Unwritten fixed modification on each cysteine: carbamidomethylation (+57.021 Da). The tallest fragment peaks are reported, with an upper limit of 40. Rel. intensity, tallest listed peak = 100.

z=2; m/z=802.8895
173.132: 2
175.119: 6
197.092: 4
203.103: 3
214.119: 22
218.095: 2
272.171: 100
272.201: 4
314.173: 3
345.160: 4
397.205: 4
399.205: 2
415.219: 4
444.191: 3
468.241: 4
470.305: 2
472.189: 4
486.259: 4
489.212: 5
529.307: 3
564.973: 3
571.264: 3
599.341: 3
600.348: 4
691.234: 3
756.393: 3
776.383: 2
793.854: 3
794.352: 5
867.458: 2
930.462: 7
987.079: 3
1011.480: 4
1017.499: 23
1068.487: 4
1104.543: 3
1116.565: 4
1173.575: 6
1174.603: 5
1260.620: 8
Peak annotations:
  175.12 y_1+ +R
  272.17 y_2+ +P
  756.39 y_7+
  930.46 y_9+ +SS
  1017.50 y_10+ +S
  1116.57 y_11+ +V
  1173.58 y_12+ +G
  1260.62 y_13+ +S
  214.12 b_2+ +VN
  345.16 b_3+ +M
  489.21 b_5+ +SG
  197.09 b_2-NH3+
  472.19 b_5-NH3+
  314.17 int VVD
Peptide call: VNMSGVSSSNGVVDPR
How sure: secure
Modifications: none
Chemical formula: C64H109N21O25S
Precursor error: +1.3 ppm
Explained intensity: 70%
Bonds covered: 9 of 15
Neutral mass: 1603.764 Da
Residues whose order the peaks leave open: V1-N2, N10-D14

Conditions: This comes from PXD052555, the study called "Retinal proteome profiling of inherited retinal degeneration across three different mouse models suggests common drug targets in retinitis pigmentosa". The biological material was derived from Mus musculus. Sample details: material: retina; genotype: Pde6b rd10 homozygous; health: retinitis pigmentosa model; time: postnatal day 38; setting: dark rearing to postnatal day 28, then cyclic light rearing for 9 days; sex: male. Enzymatic digestion was performed using trypsin. Setup: Q Exactive, HCD.